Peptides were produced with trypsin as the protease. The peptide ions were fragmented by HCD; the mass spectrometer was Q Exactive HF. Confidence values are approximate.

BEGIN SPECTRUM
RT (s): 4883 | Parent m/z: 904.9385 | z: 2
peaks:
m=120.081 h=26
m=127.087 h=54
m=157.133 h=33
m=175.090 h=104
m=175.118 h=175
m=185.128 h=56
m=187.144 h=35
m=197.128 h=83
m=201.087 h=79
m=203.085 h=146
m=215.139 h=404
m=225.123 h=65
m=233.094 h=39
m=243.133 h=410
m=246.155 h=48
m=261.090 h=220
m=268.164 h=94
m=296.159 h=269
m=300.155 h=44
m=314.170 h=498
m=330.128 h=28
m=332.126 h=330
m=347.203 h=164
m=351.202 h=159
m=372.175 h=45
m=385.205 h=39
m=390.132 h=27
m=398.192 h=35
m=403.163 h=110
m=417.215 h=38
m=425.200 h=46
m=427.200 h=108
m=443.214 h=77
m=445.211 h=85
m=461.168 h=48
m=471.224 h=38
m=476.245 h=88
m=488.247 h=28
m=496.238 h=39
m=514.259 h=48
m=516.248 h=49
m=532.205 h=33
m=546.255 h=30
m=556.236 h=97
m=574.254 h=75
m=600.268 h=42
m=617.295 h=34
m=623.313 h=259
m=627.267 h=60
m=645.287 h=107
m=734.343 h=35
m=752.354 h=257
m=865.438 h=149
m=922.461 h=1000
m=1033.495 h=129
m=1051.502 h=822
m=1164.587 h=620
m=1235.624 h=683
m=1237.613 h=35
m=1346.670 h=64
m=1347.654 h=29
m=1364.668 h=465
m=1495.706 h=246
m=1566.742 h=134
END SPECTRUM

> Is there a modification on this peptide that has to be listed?
None to report.

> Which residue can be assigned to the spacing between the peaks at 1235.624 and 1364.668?
The residue mass of glutamate (E) is 129.043, which matches the gap of 129.044.

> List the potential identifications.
{"ELAMEALEGLEFETAR": "very strong"}

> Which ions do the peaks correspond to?
120.081 imm. F
157.133 internal LA-CO
175.090 internal AM-CO
175.118 y(1)+
185.128 internal LA
201.087 internal EA
203.085 internal AM
215.139 a(2)+
225.123 b(2)-H2O+
233.094 internal ME-CO
243.133 b(2)+
246.155 y(2)+
261.090 internal ME
296.159 b(3)-H2O+
300.155 internal LEG
314.170 b(3)+
332.126 internal AME
347.203 y(3)+
403.163 internal AMEA
417.215 a(4)+
427.200 b(4)-H2O+
443.214 internal EALE
445.211 b(4)+
476.245 y(4)+
546.255 a(5)+
556.236 b(5)-H2O+
574.254 b(5)+
617.295 a(6)+
623.313 y(5)+
645.287 b(6)+
734.343 y(6)-H2O+
752.354 y(6)+
865.438 y(7)+
922.461 y(8)+
1033.495 y(9)-H2O+
1051.502 y(9)+
1164.587 y(10)+
1235.624 y(11)+
1364.668 y(12)+
1495.706 y(13)+
1566.742 y(14)+

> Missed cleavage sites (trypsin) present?
No missed sites.

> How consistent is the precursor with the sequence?
We calculate m/z 904.9404, so the error is -2.1 ppm.

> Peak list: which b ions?
b2, b3, b4, b5 and b6.